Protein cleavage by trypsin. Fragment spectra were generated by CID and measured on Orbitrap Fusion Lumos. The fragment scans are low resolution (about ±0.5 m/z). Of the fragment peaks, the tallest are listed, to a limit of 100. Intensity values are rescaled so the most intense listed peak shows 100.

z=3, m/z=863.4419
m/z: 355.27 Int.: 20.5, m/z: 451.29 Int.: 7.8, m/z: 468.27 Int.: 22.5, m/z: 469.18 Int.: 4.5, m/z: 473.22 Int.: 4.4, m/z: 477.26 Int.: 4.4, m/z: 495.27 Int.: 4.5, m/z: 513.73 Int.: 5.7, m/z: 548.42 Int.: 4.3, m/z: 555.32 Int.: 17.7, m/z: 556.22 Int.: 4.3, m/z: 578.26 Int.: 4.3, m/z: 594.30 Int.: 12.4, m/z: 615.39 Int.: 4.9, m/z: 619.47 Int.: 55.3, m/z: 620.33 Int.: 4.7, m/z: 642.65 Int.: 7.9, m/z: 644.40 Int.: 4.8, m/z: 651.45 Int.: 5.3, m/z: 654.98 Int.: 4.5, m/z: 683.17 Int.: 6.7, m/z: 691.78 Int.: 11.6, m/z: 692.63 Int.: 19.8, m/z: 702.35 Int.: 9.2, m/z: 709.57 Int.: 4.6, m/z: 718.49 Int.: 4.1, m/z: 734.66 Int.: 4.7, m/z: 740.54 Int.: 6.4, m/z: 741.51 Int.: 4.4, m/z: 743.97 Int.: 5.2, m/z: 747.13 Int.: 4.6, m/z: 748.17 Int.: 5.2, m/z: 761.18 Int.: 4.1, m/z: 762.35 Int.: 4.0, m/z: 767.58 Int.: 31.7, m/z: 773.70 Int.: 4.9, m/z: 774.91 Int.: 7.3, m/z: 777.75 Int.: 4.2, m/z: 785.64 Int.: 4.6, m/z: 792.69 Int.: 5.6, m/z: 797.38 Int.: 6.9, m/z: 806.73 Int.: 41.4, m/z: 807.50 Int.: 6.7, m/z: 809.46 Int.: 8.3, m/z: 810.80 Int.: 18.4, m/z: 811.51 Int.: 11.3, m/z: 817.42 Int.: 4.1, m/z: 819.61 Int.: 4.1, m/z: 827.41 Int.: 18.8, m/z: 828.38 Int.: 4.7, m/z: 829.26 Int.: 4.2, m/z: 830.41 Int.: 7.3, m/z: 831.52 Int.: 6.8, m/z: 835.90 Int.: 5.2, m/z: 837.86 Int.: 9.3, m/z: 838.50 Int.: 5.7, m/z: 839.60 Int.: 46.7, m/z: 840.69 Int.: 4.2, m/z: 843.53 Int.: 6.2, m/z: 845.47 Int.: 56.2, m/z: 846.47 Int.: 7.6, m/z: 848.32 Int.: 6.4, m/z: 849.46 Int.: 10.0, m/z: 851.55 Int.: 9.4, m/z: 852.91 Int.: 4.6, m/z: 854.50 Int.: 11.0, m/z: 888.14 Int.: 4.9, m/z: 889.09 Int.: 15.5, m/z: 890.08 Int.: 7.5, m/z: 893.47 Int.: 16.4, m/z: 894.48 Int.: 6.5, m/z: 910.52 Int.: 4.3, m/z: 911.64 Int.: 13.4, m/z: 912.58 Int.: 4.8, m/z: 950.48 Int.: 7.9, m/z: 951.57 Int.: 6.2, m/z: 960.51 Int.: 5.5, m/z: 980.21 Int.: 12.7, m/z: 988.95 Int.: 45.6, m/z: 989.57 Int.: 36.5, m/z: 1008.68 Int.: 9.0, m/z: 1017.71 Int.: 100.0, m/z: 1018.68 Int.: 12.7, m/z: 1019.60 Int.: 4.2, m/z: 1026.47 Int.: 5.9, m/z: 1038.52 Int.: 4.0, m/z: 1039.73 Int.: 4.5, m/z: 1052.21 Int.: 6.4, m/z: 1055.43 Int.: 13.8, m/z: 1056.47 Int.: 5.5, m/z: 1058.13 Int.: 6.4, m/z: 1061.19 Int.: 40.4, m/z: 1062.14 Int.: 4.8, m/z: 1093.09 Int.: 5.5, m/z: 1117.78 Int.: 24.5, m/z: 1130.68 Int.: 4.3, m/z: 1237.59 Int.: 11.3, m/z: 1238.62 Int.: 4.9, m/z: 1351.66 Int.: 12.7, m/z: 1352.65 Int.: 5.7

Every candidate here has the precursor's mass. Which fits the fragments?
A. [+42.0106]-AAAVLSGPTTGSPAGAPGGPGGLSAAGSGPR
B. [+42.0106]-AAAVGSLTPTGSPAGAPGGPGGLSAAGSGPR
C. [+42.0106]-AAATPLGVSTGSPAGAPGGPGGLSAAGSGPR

Best fit: A
The b and y ions that match come to 25 for A, 21 for B and 18 for C.

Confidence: 0.99
Fragment ions:
y25++	1017.71
y15++	619.47
y21++	839.60
y24++	988.95
y26++	1061.19
y19++	767.58
y27++	1117.78
b5	468.27
b4	355.27
y20++	810.80
b6	555.32
b10-H2O	893.47
b12	1055.43
b10 or y11-H2O	911.64
y24-H2O++	980.21
b16	1351.66
b7-H2O	594.30
y15	1237.59
y10-H2O	854.50
y8	702.35
y25-H2O++ or y12-H2O	1008.68
b11-H2O	950.48
y9-H2O	797.38
b10-H2O 13C	894.48
y12	1026.47
b16 13C	1352.65
b12 13C	1056.47
y15 13C	1238.62
y7	615.39
y16++	654.98
b5 13C	469.18
y5	473.22
b6 13C	556.22